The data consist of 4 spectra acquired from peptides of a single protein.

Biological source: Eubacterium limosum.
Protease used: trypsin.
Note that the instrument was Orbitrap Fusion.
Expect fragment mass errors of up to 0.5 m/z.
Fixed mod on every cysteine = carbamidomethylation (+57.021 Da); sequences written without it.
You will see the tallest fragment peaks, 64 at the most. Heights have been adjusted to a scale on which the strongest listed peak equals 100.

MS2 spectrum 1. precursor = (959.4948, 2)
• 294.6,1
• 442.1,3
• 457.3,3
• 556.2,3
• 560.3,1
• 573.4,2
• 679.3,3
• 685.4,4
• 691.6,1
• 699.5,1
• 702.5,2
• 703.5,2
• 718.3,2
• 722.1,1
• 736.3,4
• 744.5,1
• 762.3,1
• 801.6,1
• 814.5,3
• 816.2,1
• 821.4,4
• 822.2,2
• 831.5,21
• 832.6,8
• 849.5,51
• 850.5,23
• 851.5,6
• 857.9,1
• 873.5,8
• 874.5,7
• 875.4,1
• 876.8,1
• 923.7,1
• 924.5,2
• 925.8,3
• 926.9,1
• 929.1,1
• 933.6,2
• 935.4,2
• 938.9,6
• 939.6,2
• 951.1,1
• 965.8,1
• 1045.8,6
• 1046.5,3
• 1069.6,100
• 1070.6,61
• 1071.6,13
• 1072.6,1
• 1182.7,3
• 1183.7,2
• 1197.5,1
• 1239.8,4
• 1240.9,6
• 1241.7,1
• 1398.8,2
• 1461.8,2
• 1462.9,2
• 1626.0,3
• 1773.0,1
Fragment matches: 457.3 y3; 556.2 y4; 873.5 y7; 1069.6 y9; 1182.7 y10; 1239.8 y11; 679.3 b6; 736.3 b7; 849.5 b8; 1045.8 b10; 1461.8 b14; 718.3 b7-H2O; 831.5 b8-H2O; 821.4 a8; 832.6 b8-H2O iso1; 850.5 b8 iso1; 1070.6 y9 iso1; 1183.7 y10 iso1; 1462.9 b14 iso1
Suggested sequence: MLFESAGIPVGPYVYFK (confidence 0.99)

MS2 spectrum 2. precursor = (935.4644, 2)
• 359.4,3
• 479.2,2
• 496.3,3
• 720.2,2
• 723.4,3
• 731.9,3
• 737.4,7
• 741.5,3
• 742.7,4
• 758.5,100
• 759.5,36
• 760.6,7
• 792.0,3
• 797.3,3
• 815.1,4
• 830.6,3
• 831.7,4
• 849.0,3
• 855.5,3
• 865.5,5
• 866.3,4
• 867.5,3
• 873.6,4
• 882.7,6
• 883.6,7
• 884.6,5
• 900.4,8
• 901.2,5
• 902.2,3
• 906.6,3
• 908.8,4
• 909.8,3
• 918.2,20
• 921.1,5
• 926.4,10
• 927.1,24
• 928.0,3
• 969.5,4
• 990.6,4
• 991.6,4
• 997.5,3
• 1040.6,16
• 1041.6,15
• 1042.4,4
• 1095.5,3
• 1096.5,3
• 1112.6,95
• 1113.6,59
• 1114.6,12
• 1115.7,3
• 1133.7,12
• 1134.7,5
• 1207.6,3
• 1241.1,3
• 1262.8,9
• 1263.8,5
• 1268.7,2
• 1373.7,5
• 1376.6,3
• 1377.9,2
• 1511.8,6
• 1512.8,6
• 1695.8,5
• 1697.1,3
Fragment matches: 359.4 y3; 758.5 y7; 873.6 y8; 1133.7 y10; 1262.8 y11; 737.4 b6; 997.5 b8; 1112.6 b9; 1268.7 b11; 1511.8 b13; 1695.8 b15; 741.5 y7-NH3; 855.5 y8-H2O; 1373.7 y12-H2O; 1095.5 b9-NH3; 926.4 prec-H2O++; 759.5 y7 iso1; 1113.6 b9 iso1; 1134.7 y10 iso1; 1263.8 y11 iso1; 1512.8 b13 iso1
Suggested sequence: AHNREEFIDGVNEALR (confidence 0.99)

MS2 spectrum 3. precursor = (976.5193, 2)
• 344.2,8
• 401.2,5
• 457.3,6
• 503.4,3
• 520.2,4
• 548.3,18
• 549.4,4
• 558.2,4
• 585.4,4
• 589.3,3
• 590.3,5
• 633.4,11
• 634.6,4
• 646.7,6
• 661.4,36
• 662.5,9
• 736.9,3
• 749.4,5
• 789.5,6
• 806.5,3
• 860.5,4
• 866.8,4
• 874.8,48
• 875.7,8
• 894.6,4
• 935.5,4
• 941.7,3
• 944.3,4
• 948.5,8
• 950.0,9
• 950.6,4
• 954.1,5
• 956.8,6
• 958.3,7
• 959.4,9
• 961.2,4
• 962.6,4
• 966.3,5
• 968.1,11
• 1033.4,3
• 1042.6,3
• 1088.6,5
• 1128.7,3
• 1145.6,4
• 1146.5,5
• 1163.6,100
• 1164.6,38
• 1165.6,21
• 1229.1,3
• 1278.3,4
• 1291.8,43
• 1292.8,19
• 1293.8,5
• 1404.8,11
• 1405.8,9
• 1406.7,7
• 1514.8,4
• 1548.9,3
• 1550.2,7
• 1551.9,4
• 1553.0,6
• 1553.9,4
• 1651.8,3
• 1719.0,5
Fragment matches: 503.4 y5; 590.3 y6; 1163.6 y12; 1291.8 y13; 1404.8 y14; 1551.9 y15; 874.8 y17++; 401.2 b4; 548.3 b5; 661.4 b6; 789.5 b7; 1548.9 b15; 1719.0 b17; 962.6 y10-NH3; 1145.6 y12-H2O; 1146.5 y12-NH3; 520.2 a5; 633.4 a6; 549.4 b5 iso1; 662.5 b6 iso1; 1164.6 y12 iso1; 1292.8 y13 iso1; 1405.8 y14 iso1
Suggested sequence: GFPVFIKPSNMGSSVGISK (confidence 0.99)

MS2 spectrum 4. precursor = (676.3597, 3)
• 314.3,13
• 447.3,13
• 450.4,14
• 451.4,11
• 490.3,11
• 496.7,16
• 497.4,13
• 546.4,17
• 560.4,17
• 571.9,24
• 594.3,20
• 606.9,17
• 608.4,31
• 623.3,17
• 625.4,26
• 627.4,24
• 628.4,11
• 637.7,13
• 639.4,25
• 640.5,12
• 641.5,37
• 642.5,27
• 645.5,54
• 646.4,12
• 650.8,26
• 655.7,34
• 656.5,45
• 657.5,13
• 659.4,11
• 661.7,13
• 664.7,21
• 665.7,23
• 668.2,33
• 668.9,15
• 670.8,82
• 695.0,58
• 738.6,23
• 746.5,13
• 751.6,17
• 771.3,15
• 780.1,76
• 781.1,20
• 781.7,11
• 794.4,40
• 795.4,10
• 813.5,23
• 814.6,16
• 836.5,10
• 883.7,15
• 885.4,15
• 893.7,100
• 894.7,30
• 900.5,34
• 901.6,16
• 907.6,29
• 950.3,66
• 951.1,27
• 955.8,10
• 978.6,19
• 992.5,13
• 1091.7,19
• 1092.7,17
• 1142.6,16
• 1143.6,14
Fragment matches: 490.3 y4; 627.4 y5; 314.3 y5++; 813.5 y7; 900.5 y8; 1142.6 y11; 571.9 y11++; 645.5 y12++; 695.0 y13++; 751.6 y14++; 780.1 y15++; 836.5 y16++; 893.7 y17++; 950.3 y18++; 639.4 b6; 738.6 b7; 883.7 b17++; 670.8 prec-H2O+++; 628.4 y5 iso1; 640.5 b6 iso1; 901.6 y8 iso1; 1143.6 y11 iso1
Suggested sequence: KINLGIVFGGQSGEHEVSR (confidence 0.99)

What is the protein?
D-alanine--D-alanine ligase (ddl, A0A6N2Z8H5).

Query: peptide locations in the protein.
KINLGIVFGGQSGEHEVSR (165-183), MLFESAGIPVGPYVYFK (295-311), GFPVFIKPSNMGSSVGISK (330-348), AHNREEFIDGVNEALR (349-364).

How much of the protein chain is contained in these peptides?
The peptides include 71 of the 510 residues of the protein (14%).